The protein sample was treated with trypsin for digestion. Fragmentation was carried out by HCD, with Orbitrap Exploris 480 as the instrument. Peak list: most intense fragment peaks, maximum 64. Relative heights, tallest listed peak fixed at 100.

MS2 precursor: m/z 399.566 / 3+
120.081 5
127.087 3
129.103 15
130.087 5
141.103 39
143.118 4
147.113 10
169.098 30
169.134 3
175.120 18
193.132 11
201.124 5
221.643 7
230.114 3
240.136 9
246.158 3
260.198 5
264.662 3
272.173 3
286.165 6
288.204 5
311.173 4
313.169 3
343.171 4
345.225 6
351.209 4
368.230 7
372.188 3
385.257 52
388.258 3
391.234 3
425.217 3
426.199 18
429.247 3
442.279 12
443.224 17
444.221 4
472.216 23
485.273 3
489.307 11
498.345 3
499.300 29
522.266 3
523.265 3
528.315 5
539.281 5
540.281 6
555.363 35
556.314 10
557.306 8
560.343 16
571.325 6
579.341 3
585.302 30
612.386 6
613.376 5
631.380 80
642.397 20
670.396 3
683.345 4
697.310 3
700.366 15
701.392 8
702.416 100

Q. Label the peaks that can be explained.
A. 175.120 -> y1 +R; 246.158 -> y2 +A; 345.225 -> y3 +V; 442.279 -> y4 +P; 221.643 -> y4^2; 499.300 -> y5 +G; 612.386 -> y6 +L; 485.273 -> y9^2 +DEL; 343.171 -> b3 +RAD; 472.216 -> b4 +E; 585.302 -> b5 +L; 444.221 -> a4; 557.306 -> a5

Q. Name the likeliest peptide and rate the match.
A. RADELLGPVAR
Confidence: confident, 99%

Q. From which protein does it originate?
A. Glycoside hydrolase family 57 N-terminal domain-containing protein (DVU_2472, Q728Y0, Nitratidesulfovibrio vulgaris), residues 640 to 650.

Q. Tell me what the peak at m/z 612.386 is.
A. m/z 612.386: y6, the last 6 residues (LGPVAR), charge 1+.

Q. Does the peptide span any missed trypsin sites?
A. Missed cleavages: 1; C-terminal to R1.